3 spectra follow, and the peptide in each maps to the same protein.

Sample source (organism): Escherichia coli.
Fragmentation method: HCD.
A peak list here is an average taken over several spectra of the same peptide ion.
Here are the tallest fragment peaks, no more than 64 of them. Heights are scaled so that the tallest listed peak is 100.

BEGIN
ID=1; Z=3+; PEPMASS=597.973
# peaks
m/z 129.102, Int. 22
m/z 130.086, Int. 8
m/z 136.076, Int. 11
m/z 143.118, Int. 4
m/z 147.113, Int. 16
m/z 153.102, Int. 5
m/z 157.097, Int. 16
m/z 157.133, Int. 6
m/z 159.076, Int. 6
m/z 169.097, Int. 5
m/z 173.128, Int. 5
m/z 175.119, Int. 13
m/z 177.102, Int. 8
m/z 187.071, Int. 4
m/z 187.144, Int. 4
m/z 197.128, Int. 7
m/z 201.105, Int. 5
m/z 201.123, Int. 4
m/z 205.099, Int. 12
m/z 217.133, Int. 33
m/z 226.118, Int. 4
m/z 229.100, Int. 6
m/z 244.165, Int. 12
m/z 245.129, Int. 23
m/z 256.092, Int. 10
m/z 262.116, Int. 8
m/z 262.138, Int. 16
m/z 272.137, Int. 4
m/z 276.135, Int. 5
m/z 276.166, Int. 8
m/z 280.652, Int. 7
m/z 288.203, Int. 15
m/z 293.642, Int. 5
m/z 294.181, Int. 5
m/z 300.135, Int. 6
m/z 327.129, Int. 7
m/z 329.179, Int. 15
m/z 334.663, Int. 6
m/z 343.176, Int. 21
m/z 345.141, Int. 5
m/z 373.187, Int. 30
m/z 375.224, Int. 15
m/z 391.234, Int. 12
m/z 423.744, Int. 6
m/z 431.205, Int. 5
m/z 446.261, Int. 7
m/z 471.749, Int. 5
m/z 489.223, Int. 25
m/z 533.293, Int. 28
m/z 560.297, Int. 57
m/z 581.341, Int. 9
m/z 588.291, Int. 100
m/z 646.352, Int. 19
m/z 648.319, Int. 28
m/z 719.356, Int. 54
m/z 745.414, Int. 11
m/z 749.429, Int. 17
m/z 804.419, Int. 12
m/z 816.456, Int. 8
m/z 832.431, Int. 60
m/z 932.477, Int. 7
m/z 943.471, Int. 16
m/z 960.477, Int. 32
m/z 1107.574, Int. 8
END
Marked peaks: 588.291 is b5 | 560.297 is a5 | 719.356 is y7 | 217.133 is internal PF-CO | 960.477 is b8 | 373.187 is internal PFQ | 533.293 is y5 | 648.319 is y6 | 489.223 is b4 | 245.129 is internal PF | 129.102 is y1-H2O | 343.176 is b6++ | 262.138 is y2 | 147.113 is y1 | 375.224 is y3 | 130.086 is y1-NH3 | 1107.574 is y10 | 197.128 is internal VP | 446.261 is y4 | 932.477 is a8 | 159.076 is internal SA | 334.663 is b6-NH3++ | 276.135 is internal FQ | 345.141 is internal ADSA | 187.071 is internal AD
Likeliest peptide: SRMNVPFQLADSALDK
Probability correct: 99%
Close rivals: none close

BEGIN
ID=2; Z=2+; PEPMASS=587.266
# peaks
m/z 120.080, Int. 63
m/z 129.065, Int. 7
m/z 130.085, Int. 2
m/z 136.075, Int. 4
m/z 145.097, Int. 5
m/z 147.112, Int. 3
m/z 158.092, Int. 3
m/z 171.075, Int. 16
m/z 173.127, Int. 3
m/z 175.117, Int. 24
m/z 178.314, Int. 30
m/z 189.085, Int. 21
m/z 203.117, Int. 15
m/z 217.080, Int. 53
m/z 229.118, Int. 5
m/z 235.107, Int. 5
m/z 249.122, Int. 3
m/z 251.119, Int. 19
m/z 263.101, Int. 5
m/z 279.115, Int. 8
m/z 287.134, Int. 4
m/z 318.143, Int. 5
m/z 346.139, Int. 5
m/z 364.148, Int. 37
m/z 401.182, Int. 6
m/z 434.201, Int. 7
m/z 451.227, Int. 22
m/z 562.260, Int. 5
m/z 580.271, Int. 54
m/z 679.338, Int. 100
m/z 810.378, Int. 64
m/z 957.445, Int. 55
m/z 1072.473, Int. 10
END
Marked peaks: 679.338 is y5 | 810.378 is y6 | 120.080 is F immonium | 957.445 is y7 | 580.271 is y4 | 217.080 is b2 | 364.148 is b3 | 175.117 is y1 | 451.227 is y3 | 189.085 is a2 | 251.119 is internal FM-CO | 1072.473 is y8 | 279.115 is internal FM | 434.201 is y3-NH3 | 562.260 is y4-H2O | 229.118 is internal VE | 346.139 is b3-H2O | 235.107 is internal DF-CO | 263.101 is internal DF | 287.134 is y2-NH3 | 158.092 is y1-NH3
Likeliest peptide: TDFMVEFER
Probability correct: 99%
Close rivals: none close

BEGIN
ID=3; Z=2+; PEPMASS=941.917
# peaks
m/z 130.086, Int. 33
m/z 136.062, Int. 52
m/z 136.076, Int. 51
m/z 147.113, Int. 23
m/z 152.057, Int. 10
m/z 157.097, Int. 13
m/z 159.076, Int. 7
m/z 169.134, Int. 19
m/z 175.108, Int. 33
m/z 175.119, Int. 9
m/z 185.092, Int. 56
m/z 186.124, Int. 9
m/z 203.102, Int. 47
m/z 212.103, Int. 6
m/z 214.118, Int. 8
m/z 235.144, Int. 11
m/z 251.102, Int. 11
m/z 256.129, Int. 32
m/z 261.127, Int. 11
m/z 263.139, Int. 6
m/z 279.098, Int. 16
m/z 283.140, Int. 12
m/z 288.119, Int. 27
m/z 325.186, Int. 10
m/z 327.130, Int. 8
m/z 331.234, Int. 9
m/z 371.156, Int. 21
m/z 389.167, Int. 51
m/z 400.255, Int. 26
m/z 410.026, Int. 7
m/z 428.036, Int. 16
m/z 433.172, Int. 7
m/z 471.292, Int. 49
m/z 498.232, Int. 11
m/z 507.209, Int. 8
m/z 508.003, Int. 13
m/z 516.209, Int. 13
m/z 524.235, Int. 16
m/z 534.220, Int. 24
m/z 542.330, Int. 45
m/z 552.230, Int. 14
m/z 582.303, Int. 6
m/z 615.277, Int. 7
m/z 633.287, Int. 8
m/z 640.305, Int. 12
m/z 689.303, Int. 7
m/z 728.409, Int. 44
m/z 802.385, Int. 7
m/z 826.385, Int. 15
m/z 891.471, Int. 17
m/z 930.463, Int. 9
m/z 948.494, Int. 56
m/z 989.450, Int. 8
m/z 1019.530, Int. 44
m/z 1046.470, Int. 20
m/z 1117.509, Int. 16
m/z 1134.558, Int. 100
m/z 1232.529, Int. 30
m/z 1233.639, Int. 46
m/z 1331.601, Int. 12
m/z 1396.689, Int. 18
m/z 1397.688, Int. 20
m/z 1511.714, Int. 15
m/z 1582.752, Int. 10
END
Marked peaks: 1134.558 is y11-H3PO4 | 185.092 is b2-H2O | 948.494 is y9-H3PO4 | 389.167 is b4 | 136.076 is Y immonium | 471.292 is y5-H3PO4 | 203.102 is b2 | 542.330 is y6-H3PO4 | 1019.530 is y10-H3PO4 | 728.409 is y7-H3PO4 | 175.108 is a2 | 130.086 is y1-NH3 | 256.129 is b3-H2O | 1232.529 is y11 | 288.119 is internal TAD | 400.255 is y4-H3PO4 | 534.220 is b5-H2O | 147.113 is y1 | 371.156 is b4-H2O | 1046.470 is y9 | 1397.688 is y13-H3PO4 13C | 1396.689 is y13-H3PO4 | 891.471 is y8-H3PO4 | 524.235 is a5 | 1117.509 is y10 | 279.098 is internal DY | 1511.714 is y14-H3PO4 | 826.385 is y7 | 552.230 is b5 | 1331.601 is y12 | 640.305 is y6 | 498.232 is y4 | 251.102 is internal DY-CO | 235.144 is internal YV-CO | 1582.752 is y15-H3PO4 | 331.234 is y3 | 633.287 is b6-H2O | 989.450 is y8 | 263.139 is internal YV
Likeliest peptide: TTADYVDAGYWAAS(ph)AIK
Probability correct: 99%
Close rivals: none close

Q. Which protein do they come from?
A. Phosphoserine aminotransferase (serC, P23721).

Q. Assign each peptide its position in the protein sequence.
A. TTADYVDAGYWAASAIK (92-108), SRMNVPFQLADSALDK (296-311), TDFMVEFER (351-359).

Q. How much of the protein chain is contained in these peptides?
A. Sequence coverage: 42/362 residues, 12%.